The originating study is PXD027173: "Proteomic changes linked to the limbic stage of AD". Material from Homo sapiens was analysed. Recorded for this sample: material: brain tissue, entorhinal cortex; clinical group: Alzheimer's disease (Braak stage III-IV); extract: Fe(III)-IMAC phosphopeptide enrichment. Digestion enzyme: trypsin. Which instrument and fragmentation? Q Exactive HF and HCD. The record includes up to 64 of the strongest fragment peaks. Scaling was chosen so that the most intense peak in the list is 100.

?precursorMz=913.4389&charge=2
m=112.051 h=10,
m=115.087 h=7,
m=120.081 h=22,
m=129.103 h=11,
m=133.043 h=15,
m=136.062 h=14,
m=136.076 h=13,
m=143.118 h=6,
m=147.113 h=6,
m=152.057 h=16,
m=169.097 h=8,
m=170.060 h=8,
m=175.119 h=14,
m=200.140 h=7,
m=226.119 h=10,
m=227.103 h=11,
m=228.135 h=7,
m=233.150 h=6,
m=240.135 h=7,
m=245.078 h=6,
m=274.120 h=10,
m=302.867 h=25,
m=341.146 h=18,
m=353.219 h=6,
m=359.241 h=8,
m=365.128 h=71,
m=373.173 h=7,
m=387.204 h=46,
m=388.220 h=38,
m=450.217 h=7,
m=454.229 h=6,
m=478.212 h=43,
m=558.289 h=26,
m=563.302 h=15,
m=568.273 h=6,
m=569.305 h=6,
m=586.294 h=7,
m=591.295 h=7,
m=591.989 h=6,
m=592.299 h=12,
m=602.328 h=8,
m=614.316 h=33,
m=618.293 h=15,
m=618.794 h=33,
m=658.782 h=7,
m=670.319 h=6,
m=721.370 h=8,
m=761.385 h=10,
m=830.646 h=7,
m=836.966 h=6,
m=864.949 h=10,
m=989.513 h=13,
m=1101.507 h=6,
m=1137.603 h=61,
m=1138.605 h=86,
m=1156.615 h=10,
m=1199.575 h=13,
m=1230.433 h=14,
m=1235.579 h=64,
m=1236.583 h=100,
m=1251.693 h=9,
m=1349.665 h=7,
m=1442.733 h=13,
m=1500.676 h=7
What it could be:
  GFC[Carbamidomethyl]LIPQQS[Phospho]INEAIR: high, 90%
PTMs: carbamidomethylation on C3 and phosphorylation on S9; Molecular formula: C76H125N22O26PS; Precursor mass error: +2.1 ppm; Intensity explained: 44%; Backbone bonds with an ion: 6 of 14; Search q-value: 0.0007; Taxon: Homo sapiens; Measured neutral mass: 1824.863 Da
Ion assignments: y1 175.12 | y3 359.24 | y5 602.33 | y10 1235.58 | y10²⁺ 618.29 | b3 365.13 | b4 478.21 | b5 591.30 | y10-H3PO4 1137.60 | y10-H3PO4²⁺ 569.31 | a4 450.22 | a5 563.30 | internal C[Carbamidomethyl]LI 387.20 | imm(F) 120.08 | imm(C(cam)) 133.04 | y10-H3PO4 iso1 1138.61